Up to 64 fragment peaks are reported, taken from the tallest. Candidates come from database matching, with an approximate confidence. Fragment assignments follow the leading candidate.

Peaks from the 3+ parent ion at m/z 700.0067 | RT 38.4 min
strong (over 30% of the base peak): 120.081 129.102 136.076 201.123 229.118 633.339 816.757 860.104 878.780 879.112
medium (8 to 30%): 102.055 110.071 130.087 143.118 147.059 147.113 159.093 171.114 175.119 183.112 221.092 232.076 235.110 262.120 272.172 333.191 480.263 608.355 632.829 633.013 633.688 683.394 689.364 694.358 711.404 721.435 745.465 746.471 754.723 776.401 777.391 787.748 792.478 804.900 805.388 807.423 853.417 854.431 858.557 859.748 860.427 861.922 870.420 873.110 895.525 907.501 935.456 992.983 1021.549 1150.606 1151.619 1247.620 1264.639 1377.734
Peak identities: {"147.113": "y1", "333.191": "y2", "480.263": "y3", "608.355": "y4", "721.435": "y5", "792.478": "y6", "907.501": "y7", "1021.549": "y8", "1150.606": "y9", "1264.639": "y10", "632.829": "y10²⁺", "1377.734": "y11", "689.364": "y11²⁺", "804.900": "y13²⁺", "861.922": "y14²⁺", "935.456": "y15²⁺", "992.983": "y16²⁺", "229.118": "b2", "129.102": "y1-H2O", "130.087": "y1-NH3", "1247.620": "y10-NH3", "853.417": "y14-NH3²⁺", "201.123": "a2", "102.055": "immonium E", "120.081": "immonium F", "159.093": "immonium W", "1151.619": "y9 13C"}
Putative peptide: LDFNGC[Propionamide]LNENDALKFWK
P(correct): 75%
Precursor neutral mass: 2096.998 Da

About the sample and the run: Source species: Akkermansia muciniphila ATCC BAA-835. Recorded for this sample: strain: MucT (ATCC BAA-835); material: cells; medium: basal medium; treatment: vehicle control; time: 12 h. Digestion protease: trypsin. Fragmentation by HCD; spectra measured on Orbitrap Exploris 480.